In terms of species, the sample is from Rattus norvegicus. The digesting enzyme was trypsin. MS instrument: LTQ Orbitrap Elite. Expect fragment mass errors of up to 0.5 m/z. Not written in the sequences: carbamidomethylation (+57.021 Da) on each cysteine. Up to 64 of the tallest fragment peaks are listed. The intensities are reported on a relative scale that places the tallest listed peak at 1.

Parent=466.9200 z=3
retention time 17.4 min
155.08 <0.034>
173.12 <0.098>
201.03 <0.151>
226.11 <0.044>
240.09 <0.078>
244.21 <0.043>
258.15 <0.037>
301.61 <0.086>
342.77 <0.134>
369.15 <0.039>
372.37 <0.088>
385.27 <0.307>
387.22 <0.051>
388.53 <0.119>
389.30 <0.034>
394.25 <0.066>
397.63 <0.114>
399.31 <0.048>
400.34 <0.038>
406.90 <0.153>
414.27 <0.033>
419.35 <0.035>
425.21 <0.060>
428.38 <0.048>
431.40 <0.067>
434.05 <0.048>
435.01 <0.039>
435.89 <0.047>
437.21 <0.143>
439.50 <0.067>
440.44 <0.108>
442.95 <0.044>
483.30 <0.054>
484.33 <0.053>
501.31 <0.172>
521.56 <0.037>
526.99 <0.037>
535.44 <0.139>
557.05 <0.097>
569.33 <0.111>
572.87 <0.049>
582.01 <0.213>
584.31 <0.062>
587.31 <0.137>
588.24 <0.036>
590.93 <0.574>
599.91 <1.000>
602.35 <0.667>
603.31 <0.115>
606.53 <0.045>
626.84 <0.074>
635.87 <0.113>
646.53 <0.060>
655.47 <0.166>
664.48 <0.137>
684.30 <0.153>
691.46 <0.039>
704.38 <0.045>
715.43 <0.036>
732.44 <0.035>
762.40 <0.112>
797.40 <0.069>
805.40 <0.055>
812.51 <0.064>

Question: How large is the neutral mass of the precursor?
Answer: The m/z less the proton mass (1.00728), all multiplied by 3, is 1397.738 Da.

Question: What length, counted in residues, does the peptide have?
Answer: 12 residues in total.

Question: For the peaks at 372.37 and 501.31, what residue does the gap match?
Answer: The two peaks differ by 128.94; this matches glutamate (E), residue mass 129.04.

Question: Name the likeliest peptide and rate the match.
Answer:
1. AEEKEPLTEKPK [99%]

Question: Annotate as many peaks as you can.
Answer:
* 173.12 = a2
* 201.03 = b2
* 226.11 = y2-H2O
* 244.21 = y2
* 301.61 = y5(2+)
* 342.77 = b6(2+)
* 372.37 = y3
* 399.31 = b7(2+)
* 406.90 = y7(2+)
* 483.30 = y4-H2O
* 501.31 = y4
* 535.44 = y9(2+)
* 569.33 = b10-H2O(2+) or b5-H2O
* 584.31 = y5-H2O
* 587.31 = b5
* 588.24 = b5 iso1
* 590.93 = y10-H2O(2+)
* 599.91 = y10(2+)
* 602.35 = y5
* 603.31 = y5 iso1
* 626.84 = b11(2+)
* 655.47 = y11-H2O(2+)
* 664.48 = y11(2+)
* 684.30 = b6
* 715.43 = y6
* 797.40 = b7
* 812.51 = y7

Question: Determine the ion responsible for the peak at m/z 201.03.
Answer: m/z 201.03 corresponds to b2, i.e. the first 2 residues (AE), charge 1+.